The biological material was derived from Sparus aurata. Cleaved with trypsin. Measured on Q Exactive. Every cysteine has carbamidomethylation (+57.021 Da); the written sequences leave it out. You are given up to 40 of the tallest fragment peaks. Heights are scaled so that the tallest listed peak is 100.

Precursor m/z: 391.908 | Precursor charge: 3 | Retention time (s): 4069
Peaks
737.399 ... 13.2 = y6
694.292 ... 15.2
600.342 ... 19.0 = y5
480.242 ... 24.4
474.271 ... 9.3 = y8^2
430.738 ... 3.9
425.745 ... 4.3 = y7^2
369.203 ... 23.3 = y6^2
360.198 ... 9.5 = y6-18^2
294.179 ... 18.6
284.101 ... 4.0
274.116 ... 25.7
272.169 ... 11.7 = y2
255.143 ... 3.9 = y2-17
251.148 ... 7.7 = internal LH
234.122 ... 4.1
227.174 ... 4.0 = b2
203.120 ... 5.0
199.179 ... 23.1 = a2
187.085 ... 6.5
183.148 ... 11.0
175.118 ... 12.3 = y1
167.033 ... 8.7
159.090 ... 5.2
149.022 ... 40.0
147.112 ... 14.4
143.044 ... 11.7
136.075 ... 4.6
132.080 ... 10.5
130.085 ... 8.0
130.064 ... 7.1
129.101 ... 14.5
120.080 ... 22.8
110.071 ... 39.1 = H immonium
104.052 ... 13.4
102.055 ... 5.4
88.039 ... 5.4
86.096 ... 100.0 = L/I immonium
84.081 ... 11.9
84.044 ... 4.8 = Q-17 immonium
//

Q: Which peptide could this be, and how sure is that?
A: ILPLHSQIPR
Estimated confidence: 99%

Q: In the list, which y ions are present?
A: y1, y2, y5, y6, y7 and y8.

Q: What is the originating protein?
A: RNA helicase (DHX9, A0A671U4Q9), residues 718 to 727.

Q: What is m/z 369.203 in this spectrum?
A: The ion at m/z 369.203 is y6^2, corresponding to the last 6 residues (HSQIPR), charge 2+.

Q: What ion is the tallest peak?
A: The m/z 86.096 peak is L/I immonium, meaning the immonium ion of leucine or isoleucine.